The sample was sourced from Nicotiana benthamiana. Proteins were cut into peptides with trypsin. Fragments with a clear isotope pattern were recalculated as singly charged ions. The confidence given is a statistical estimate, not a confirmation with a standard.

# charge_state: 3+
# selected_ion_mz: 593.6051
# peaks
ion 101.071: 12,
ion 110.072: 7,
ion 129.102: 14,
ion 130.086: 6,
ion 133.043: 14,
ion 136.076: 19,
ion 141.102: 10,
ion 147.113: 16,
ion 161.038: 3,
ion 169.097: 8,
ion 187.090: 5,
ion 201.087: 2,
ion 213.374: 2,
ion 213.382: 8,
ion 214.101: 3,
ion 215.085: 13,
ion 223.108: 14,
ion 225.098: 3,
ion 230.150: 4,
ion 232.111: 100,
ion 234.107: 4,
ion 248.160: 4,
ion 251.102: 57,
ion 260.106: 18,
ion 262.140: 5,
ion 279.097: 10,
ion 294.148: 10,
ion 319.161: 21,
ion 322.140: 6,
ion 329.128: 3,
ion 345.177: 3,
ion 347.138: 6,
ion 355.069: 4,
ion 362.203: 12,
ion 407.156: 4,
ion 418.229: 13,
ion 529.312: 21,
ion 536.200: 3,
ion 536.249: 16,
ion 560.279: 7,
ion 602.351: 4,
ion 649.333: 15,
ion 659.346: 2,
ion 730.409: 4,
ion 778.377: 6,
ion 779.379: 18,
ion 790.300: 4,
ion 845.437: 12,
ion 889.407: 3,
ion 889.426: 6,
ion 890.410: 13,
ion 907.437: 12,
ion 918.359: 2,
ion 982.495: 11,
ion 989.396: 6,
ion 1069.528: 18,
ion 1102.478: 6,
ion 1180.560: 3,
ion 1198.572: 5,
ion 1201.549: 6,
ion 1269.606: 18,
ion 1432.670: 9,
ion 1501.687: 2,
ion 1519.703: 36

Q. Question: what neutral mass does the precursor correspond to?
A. First m/z − 1.00728, then × 3: 1777.793 Da.

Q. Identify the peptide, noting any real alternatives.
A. C[Carbamidomethyl]VSYAESHDQALVGDK
Estimated probability: 99%

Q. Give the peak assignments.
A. 147.113 (y1), 262.140 (y2), 319.161 (y3), 418.229 (y4), 602.351 (y6), 730.409 (y7), 845.437 (y8), 982.495 (y9), 1069.528 (y10), 1198.572 (y11), 1269.606 (y12), 1432.670 (y13), 1519.703 (y14), 260.106 (b2), 347.138 (b3), 129.102 (y1-H2O), 130.086 (y1-NH3), 1180.560 (y11-H2O), 1501.687 (y14-H2O), 329.128 (b3-H2O), 133.043 (a1), 232.111 (a2), 201.087 (internal AE), 223.108 (internal SY-CO), 225.098 (internal SH), 251.102 (internal SY), 322.140 (internal SYA), 101.071 (imm(Q)), 110.072 (imm(H)), 136.076 (imm(Y))

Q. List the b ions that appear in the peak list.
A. b2 and b3.